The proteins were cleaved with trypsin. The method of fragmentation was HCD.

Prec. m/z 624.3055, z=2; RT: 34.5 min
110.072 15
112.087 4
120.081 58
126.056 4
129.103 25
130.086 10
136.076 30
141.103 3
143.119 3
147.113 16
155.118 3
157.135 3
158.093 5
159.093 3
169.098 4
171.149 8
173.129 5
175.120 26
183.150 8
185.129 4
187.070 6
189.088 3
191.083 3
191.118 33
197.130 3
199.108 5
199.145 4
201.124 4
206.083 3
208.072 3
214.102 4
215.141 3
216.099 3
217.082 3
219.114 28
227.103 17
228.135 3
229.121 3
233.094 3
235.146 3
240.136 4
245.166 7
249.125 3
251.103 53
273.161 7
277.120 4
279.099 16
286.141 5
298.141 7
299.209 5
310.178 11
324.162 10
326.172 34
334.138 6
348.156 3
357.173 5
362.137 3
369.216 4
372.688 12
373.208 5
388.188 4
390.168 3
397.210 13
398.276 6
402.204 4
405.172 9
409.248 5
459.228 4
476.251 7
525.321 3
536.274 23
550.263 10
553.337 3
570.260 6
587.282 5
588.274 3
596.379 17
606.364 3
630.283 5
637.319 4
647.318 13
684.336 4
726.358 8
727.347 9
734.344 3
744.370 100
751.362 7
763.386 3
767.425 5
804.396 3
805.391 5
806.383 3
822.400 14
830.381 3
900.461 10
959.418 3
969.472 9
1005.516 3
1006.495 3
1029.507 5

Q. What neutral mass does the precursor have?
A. A neutral mass of 1246.596 Da follows from (m/z − 1.00728) × 2.

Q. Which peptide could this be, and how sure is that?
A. AFEGVPPPYDR
Confidence in the match: 99%

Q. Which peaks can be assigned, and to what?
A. [(175.12, "y(1)"), (550.26, "y(4)"), (647.32, "y(5)"), (324.16, "y(5) 2+"), (744.37, "y(6)"), (372.69, "y(6) 2+"), (900.46, "y(8)"), (1029.51, "y(9)"), (219.11, "b(2)"), (348.16, "b(3)"), (158.09, "y(1)-NH3"), (726.36, "y(6)-H2O"), (727.35, "y(6)-NH3"), (191.12, "a(2)"), (187.07, "int. EG"), (197.13, "int. VP"), (249.13, "int. FE-CO"), (277.12, "int. FE"), (286.14, "int. EGV"), (334.14, "int. FEG"), (570.26, "int. PPPYD"), (112.09, "imm R-NH3"), (120.08, "imm F"), (136.08, "imm Y")]
Probable co-eluting peptide: DYFANTPEYK, 2+, precursor 624.28. Ions: y(1) 147.11, b(2) 279.10, y(2) 310.18, y(4) 536.27, y(5) 637.32, y(6) 751.36, y(7) 822.40, y(8) 969.47